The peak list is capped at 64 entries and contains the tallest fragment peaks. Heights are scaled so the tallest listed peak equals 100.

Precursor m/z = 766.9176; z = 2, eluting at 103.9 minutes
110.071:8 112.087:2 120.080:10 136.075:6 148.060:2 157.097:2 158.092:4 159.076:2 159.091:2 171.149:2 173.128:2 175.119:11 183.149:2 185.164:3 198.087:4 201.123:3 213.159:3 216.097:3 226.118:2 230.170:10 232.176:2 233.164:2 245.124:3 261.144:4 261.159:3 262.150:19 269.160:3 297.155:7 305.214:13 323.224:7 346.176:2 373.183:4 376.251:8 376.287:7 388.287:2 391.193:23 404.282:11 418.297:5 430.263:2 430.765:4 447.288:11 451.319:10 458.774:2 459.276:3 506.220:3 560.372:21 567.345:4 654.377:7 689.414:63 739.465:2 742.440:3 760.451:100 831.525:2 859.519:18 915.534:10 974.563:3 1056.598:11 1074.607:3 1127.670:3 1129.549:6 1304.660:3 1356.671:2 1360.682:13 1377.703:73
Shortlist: {"(tmtpro)-VYSLFLDESR": 0.99}
Modifications: a TMTpro tag on the N-terminus
Formula: C64[13C]7H110N14[15N]2O21
Monoisotopic mass: 1531.8207 Da
Error: -0.0 ppm
Matched intensity: 23%
Bond coverage: 7 of 9
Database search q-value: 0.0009
Species: Mus musculus
Measured neutral mass: 1531.821 Da
Fragment matches:
immonium R-NH3	112.087
immonium F	120.080
immonium Y	136.075
y1-NH3	158.092
y1	175.119
y2-NH3	245.124
y2	262.150
tag ion	305.214
y3-H2O	373.183
a1	376.287
y3	391.193
b1	404.282
y4	506.220
b2	567.345
b3	654.377
y9	1129.549

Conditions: Origin (species): Mus musculus. Sample conditions: material: chondrocytes; extract: total protein (unenriched); fraction: 12. The proteins had been digested by trypsin. What were the spectra measured on? Orbitrap Fusion Lumos.